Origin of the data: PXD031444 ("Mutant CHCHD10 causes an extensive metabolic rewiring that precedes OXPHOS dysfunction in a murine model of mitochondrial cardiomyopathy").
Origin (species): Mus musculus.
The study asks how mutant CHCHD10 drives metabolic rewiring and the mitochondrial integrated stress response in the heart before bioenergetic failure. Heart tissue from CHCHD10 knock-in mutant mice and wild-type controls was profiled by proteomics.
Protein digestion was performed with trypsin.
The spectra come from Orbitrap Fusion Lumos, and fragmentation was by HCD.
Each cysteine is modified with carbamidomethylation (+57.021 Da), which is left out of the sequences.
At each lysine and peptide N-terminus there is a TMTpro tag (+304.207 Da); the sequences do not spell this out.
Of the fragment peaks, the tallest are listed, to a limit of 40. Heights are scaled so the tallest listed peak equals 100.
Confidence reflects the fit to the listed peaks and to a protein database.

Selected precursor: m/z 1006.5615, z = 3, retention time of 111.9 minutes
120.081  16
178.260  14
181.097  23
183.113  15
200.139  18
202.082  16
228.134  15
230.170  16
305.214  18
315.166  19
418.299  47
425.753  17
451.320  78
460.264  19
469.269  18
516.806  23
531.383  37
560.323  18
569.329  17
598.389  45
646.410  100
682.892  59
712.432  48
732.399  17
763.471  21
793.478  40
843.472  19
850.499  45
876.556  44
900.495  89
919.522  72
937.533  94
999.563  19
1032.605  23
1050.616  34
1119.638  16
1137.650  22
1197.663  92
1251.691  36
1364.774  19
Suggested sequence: LLDFGSLSNLQVTQPTVGMNFK 0.99
Molecular formula: C124[13C]14H223N29[15N]4O39S
Theoretical neutral mass: 3016.6553 Da
Share of listed intensity explained: 77%
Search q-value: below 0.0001
Protein: Small ribosomal subunit protein eS17 (Rps17, P63276)
Position in protein: 108-129
Species: Mus musculus
Residues whose order the peaks leave open: Q11-Q14, P15-T16
Annotation:
y1: 451.320
y2: 598.389
y3: 712.432
y4: 843.472
y5: 900.495
y6: 999.563
y8: 1197.663
b1: 418.299
b2: 531.383
b3: 646.410
b4: 793.478
b5: 850.499
b6: 937.533
b7: 1050.616
b8: 1137.650
b9: 1251.691
b10: 1364.774
b6-H2O: 919.522
b7-H2O: 1032.605
b8-H2O: 1119.638
internal-NL-CO: 200.139
internal-SN: 202.082
internal-NL: 228.134
internal-LSN: 315.166
imm(F): 120.081
cleaved tag: 305.214